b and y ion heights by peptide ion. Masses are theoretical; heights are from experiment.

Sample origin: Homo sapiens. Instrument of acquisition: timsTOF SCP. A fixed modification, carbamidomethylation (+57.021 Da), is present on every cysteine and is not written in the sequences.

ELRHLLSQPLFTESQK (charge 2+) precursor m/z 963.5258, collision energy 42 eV
362.203 <27> y3+
399.235 <100> b3+
491.246 <41> y4+
649.378 <39> b5+
849.494 <39> b7+
977.553 <29> b8+

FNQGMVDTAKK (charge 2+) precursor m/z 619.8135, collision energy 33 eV
262.119 <85> b2+
447.199 <10> b4+
447.293 <53> y4+
562.320 <100> y5+
661.388 <51> y6+
677.308 <49> b6+
849.450 <60> y8+
964.419 <51> b9+
977.508 <48> y9+

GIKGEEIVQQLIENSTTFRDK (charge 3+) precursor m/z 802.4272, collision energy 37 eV
427.722 <38> y7++
484.743 <44> y8++
485.272 <32> b5+
541.796 <32> b10++
549.265 <62> y9++
565.309 <32> y4+
598.338 <100> b11++
605.807 <30> y10++
614.314 <26> b6+
666.357 <37> y5+
727.398 <19> b7+
790.407 <4> y13++
826.467 <12> b8+
854.437 <51> y7+
920.986 <33> b17++
954.525 <21> b9+
968.480 <28> y8+
994.520 <37> b18++
1025.526 <4> y17++
1054.037 <73> y18++
1097.522 <37> y9+
1118.084 <44> y19++
1195.668 <30> b11+
1210.606 <22> y10+

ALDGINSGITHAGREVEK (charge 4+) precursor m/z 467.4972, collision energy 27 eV
276.155 <46> y2+
300.155 <37> b3+
357.177 <38> b4+
375.224 <21> y3+
463.246 <85> y8++
470.261 <28> b5+
513.770 <57> y9++
570.312 <100> y10++
598.823 <82> y11++
604.307 <57> b13++
642.339 <74> y12++
660.367 <35> y5+
699.360 <96> y13++
717.389 <39> y6+
784.413 <56> y15++
788.426 <31> y7+
925.485 <45> y8+
1026.533 <75> y9+
1196.638 <38> y11+

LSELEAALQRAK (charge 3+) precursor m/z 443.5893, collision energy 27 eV
330.166 <38> b3+
343.719 <44> y6++
374.251 <25> y3+
379.238 <30> y7++
443.759 <41> y8++
500.301 <37> y9++
502.310 <100> y4+
556.309 <42> b10++
564.822 <45> y10++
608.338 <81> y11++
615.394 <35> y5+
686.431 <53> y6+
757.468 <42> y7+
886.510 <31> y8+
999.595 <31> y9+

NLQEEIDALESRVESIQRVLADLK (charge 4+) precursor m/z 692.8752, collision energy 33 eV
260.197 <70> y2+
356.193 <54> b3+
485.235 <66> b4+
614.278 <52> b5+
685.904 <52> y12++
807.470 <71> y14++
842.389 <100> b7+
928.534 <49> y16++

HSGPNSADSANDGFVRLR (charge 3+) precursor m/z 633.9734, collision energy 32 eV
374.235 <17> y6++
431.748 <100> y7++
493.215 <54> b5+
567.804 <64> y10++
580.247 <78> b6+
747.462 <92> y6+
809.900 <91> y15++
838.411 <83> y16++
881.927 <78> y17++
1153.450 <51> b12+

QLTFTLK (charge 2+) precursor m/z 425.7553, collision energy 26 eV
260.197 <31> y2+
361.245 <27> y3+
508.313 <46> y4+
591.314 <12> b5+
609.361 <100> y5+
704.398 <3> b6+
722.445 <37> y6+

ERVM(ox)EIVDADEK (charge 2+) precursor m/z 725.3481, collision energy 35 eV
276.155 <93> y2+
391.182 <59> y3+
462.219 <90> y4+
577.246 <100> y5+
676.315 <49> y6+
774.381 <71> b6+
789.399 <73> y7+
873.450 <19> b7+
988.477 <50> b8+
1065.477 <68> y9+
1164.545 <62> y10+
1174.541 <38> b10+